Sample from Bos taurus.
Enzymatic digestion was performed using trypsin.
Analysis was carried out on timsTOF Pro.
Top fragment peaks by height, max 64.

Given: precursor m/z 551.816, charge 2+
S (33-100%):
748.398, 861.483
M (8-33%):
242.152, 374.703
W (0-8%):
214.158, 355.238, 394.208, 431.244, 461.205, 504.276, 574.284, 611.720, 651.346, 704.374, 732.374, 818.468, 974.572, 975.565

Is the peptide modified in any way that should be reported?
Yes, namely carbamidomethylation on the N-terminus.

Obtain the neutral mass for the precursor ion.
From (m/z − 1.00728) × 2 we get 1101.617 Da.

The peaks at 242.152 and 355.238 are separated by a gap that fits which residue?
Spacing 113.086 -> leucine or isoleucine (L/I), residue mass 113.084.

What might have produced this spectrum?
[+57.0215]-ALLPFDTLR
Probability: 0.85

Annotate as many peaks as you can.
y6 748.398, y7 861.483, b2 242.152, y6++ 374.703, y5 651.346, y7++ 431.244, a2 214.158, b3 355.238, y4 504.276, internal-PFDTL 574.284, internal-PFDT 461.205, y8 974.572

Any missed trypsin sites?
Zero.

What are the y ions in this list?
y4, y5, y6, y7 and y8.

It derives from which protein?
Myeloperoxidase (MPO, A6QPT4), residues 349 to 357.